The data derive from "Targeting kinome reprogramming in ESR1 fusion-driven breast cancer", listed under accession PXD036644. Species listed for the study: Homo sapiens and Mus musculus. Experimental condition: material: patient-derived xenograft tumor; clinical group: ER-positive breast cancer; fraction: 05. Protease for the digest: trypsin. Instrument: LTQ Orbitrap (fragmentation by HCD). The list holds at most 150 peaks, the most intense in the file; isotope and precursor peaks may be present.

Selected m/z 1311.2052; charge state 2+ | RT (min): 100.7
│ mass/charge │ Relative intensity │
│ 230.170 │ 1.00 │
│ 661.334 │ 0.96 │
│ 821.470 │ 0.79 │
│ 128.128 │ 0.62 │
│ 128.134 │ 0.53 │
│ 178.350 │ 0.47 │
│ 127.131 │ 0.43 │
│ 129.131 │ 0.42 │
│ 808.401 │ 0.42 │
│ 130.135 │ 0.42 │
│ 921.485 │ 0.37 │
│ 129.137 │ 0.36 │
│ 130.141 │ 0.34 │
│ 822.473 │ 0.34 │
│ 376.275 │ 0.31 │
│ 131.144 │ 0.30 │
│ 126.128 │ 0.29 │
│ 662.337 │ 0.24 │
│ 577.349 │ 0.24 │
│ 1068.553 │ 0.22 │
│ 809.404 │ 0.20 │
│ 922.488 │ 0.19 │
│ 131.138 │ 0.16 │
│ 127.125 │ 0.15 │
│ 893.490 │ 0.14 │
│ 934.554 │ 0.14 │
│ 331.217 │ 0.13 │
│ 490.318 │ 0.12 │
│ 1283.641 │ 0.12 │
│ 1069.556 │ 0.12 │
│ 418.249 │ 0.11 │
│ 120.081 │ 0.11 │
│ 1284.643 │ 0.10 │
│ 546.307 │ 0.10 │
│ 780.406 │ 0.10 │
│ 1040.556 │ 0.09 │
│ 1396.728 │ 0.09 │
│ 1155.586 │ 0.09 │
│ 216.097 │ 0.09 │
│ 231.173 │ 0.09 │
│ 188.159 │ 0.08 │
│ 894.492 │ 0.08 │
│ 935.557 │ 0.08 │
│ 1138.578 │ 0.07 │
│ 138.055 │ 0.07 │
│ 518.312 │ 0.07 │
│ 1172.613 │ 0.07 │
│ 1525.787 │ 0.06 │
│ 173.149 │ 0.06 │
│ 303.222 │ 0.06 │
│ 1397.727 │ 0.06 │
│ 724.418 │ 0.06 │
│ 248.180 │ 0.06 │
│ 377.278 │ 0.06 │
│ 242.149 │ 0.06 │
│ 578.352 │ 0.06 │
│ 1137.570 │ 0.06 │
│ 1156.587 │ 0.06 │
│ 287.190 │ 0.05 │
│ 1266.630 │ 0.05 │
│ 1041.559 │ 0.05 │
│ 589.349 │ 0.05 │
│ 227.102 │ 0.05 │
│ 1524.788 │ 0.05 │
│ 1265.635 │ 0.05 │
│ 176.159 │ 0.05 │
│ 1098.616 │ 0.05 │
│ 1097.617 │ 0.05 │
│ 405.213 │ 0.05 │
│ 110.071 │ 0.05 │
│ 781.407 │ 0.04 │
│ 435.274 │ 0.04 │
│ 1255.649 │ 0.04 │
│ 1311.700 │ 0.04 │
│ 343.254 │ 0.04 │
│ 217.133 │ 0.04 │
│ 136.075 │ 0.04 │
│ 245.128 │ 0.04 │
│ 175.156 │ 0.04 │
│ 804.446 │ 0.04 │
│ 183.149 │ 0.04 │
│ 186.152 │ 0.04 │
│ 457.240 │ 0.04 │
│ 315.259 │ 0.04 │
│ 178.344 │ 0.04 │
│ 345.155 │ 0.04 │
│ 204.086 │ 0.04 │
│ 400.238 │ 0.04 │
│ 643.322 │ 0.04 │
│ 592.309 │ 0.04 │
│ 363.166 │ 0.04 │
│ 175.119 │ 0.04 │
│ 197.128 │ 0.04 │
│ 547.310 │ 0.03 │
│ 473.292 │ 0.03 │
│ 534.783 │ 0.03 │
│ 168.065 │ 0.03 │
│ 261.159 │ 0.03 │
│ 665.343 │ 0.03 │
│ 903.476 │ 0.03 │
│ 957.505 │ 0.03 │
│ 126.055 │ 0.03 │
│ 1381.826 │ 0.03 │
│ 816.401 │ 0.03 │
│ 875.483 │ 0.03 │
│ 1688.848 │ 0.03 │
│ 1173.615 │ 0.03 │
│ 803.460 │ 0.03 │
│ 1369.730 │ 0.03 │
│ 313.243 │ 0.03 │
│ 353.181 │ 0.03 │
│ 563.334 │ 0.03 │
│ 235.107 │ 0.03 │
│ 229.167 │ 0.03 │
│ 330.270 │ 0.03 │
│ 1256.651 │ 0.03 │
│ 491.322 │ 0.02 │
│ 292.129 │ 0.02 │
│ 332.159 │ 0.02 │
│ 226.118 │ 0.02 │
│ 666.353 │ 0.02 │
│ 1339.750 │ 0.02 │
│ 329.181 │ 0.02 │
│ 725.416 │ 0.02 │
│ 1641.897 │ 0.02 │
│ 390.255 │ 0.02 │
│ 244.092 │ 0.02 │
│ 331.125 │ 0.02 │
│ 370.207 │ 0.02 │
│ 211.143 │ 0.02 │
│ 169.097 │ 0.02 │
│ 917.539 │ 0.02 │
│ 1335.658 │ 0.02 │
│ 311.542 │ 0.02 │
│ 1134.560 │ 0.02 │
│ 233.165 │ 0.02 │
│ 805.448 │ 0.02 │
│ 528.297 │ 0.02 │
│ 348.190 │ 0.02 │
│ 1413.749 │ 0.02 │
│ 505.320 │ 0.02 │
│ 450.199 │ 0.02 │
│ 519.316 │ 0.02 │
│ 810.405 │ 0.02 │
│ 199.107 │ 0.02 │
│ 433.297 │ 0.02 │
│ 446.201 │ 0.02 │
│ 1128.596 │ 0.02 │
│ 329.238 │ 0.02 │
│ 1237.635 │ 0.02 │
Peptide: [+229.1629]-TSQDFLFSQLQYLPFSNK[+229.1629]
Confidence: 99%
Competing matches: none found
Molecular formula: C117[13C]8H187N25[15N]2O34 | Theoretical neutral mass: 2620.3943 Da | Precursor error: +0.6 ppm | Matched intensity: 85% | Bond coverage: 17 of 17
Peak annotations: y1 376.275; y2 490.318; y3 577.349; y4 724.418; y5 821.470; y6 934.554; y7 1097.617; b1 331.217; b2 418.249; b3 546.307; b4 661.334; b5 808.401; b6 921.485; b7 1068.553; b8 1155.586; b9 1283.641; b10 1396.728; b11 1524.788; y2-17 473.292; y5-18 803.460; y5-17 804.446; b2-18 400.238; b3-18 528.297; b4-18 643.322; b6-18 903.476; b8-18 1137.570; b9-18 1265.635; a1 303.222; a2 390.255; a3 518.312; a5 780.406; a6 893.490; a7 1040.556; a9 1255.649; internal LP-28 183.149; internal LP 211.143; internal SQ 216.097; internal PF-28 217.133; internal FL-28 233.165; internal FS 235.107; internal QL 242.149; internal QD 244.092; internal PF 245.128; internal FL 261.159; internal QY 292.129; internal SQL 329.181; internal SQD 331.125; internal PFS 332.159; internal FSQ-18 345.155; internal LFS 348.190; internal FSQ 363.166; internal QLQ 370.207; internal LQY 405.213; internal PFSN 446.201; internal SQLQ 457.240; F immonium 120.081; Y immonium 136.075; intact tag 230.170; tag reporter 126.128; tag reporter 127.125; tag reporter 127.131; tag reporter 128.128; tag reporter 128.134; tag reporter 129.131; tag reporter 129.137; tag reporter 130.135; tag reporter 130.141; tag reporter 131.138; tag reporter 131.144; intact tag 13C 231.173; y1 13C 377.278; y2 13C 491.322; a3 13C 519.316; b3 13C 547.310; y3 13C 578.352; b4 13C 662.337; y4 13C 725.416; a5 13C 781.407; y5-17 13C 805.448; b5 13C 809.404; b5 13C2 810.405; y5 13C 822.473; a6 13C 894.492; b6 13C 922.488; y6 13C 935.557; a7 13C 1041.559; b7 13C 1069.556; y7 13C 1098.616; b8-18 13C 1138.578; b8 13C 1156.587; a9 13C 1256.651; b9-18 13C 1266.630; b9 13C 1284.643; b10 13C 1397.727; b11 13C 1525.787